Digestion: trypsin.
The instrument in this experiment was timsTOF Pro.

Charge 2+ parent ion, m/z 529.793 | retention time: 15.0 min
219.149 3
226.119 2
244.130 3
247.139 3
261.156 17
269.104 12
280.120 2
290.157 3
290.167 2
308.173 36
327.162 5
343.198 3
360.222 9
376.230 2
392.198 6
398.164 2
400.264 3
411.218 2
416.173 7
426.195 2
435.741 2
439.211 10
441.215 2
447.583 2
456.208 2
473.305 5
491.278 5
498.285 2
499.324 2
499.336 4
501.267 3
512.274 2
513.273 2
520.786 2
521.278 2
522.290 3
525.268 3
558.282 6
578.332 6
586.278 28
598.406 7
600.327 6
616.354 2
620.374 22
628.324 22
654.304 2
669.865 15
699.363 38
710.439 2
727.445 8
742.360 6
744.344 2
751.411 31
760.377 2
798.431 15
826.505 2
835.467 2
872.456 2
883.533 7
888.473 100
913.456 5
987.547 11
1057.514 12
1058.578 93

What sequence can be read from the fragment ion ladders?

At charge 2+, a precursor m/z of 529.793 gives a neutral mass of 1057.571 Da.

Reading from the C-terminal end, the y series starts at water plus a proton (19.018):
y2 261.156: +242.138 = possibly E + L/I, or K + N (order not shown)
y3 360.222: +99.066 = V
y4 473.305: +113.083 = L/I
y5 620.374: +147.069 = F
y6 751.411: +131.037 = M
y7 888.473: +137.062 = H
y8 987.547: +99.074 = V
From the final y ion to the full peptide (MH+): 71.03 = A

b series, reading in from the N-terminus, initial value a proton (1.007):
b(n) 308.173: +307.166 = a stretch of undetermined residues
b(n) 439.211: +131.038 = M
b(n) 586.278: +147.067 = F
b(n) 699.363: +113.085 = L/I
b(n) 798.431: +99.068 = V
From the final b ion to the full peptide (MH+, water subtracted): 242.14 = possibly E + L/I, or K + N (order not shown)

That gives AVHMFLV<gap 242.138>; these steps do not settle the rest. Leu and Ile weigh the same, so both are written L.

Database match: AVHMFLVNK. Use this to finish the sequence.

NK accounts for the 242.138 gap (calc. 242.138).
The whole peptide comes to 1057.574 Da, against 1057.571 measured.

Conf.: high
Annotation: 244.130 y2-NH3 | 261.156 y2 | 269.104 int. HM | 290.157 b3-H2O | 308.173 b3 | 343.198 y3-NH3 | 360.222 y3 | 392.198 int. MFL | 411.218 a4 | 416.173 int. HMF | 439.211 b4 | 473.305 y4 | 520.786 prec-H2O^2 | 521.278 prec-NH3^2 | 558.282 a5 | 586.278 b5 | 620.374 y5 | 699.363 b6 | 751.411 y6 | 798.431 b7 | 888.473 y7 | 987.547 y8 | 1058.578 prec
Probably mixed in: FVSPAAEGVEVVKPR/3 at m/z 528.96, with 400.264 y3 | 499.336 y4 | 598.406 y5 | 727.445 y6 | 883.533 y8